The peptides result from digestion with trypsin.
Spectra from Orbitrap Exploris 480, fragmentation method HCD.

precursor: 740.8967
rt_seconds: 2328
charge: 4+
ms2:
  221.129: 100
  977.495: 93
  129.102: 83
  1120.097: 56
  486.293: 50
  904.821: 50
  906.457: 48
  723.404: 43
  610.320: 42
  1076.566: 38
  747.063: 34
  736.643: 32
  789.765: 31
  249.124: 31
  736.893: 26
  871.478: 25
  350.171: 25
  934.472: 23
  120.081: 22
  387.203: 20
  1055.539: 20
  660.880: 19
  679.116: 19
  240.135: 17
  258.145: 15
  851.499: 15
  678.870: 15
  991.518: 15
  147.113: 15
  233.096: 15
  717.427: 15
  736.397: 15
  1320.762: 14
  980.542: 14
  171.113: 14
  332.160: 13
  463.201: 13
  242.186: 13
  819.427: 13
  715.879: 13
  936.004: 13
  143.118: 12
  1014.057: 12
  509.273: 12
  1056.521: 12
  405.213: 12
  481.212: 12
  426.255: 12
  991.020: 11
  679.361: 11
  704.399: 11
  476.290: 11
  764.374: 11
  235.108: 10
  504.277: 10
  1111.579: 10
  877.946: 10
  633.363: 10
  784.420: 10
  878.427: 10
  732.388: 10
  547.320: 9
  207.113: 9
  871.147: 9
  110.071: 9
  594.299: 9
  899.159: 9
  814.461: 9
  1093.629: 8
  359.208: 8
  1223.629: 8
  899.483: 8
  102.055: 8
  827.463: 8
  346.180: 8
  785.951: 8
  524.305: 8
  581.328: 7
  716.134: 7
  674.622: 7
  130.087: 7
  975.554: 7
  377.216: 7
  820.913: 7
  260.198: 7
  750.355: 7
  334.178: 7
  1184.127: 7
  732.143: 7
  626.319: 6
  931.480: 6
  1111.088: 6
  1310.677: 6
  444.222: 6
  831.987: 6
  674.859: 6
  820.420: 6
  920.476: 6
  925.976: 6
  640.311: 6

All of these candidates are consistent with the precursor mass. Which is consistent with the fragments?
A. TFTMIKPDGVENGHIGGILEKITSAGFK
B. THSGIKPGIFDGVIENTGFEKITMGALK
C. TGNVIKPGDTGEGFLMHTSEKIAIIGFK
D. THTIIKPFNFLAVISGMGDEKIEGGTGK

The answer is A.

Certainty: 99%
Ions assigned: 102.055 is immonium E | 110.071 is immonium H | 120.081 is immonium F | 129.102 is y1-H2O | 130.087 is y1-NH3 | 143.118 is int IG-CO | 147.113 is y1 | 171.113 is int IG | 221.129 is a2 | 233.096 is int TM | 240.135 is int EK-H2O | 242.186 is int IK | 249.124 is b2 | 258.145 is int EK | 332.160 is b3-H2O | 334.178 is y3-NH3 | 346.180 is int TMI | 350.171 is b3 | 405.213 is y4-NH3 | 426.255 is y8++ | 463.201 is b4-H2O | 481.212 is b4 | 509.273 is y5 | 524.305 is y15+++ | 547.320 is y10++ | 581.328 is y17+++ | 594.299 is b5 | 610.320 is y6 | 660.880 is y13++ | 678.870 is y26++++ | 679.116 is y26++++ isotope | 679.361 is y26++++ 2nd isotope | 717.427 is y14++ | 723.404 is y7 | 736.397 is parent-H2O++++ | 736.643 is parent-NH3++++ | 736.893 is parent-NH3++++ isotope | 747.063 is y22+++ | 764.374 is b14++ | 784.420 is b22+++ | 785.951 is y15++ | 789.765 is y23+++ | 814.461 is y16++ | 820.913 is b15++ | 827.463 is y24+++ | 851.499 is y8 | 871.147 is y25+++ | 871.478 is y17++ | 877.946 is b17++ | 904.821 is y26+++ | 925.976 is b18-NH3++ | 934.472 is b8 | 936.004 is y18++ | 980.542 is y9 | 991.020 is b19++ | 991.518 is b19++ isotope | 1014.057 is y20++ | 1055.539 is b20++ | 1093.629 is y10 | 1111.088 is b21-NH3++ | 1111.579 is y22-NH3++ | 1120.097 is y22++ | 1184.127 is y23++ | 1320.762 is y13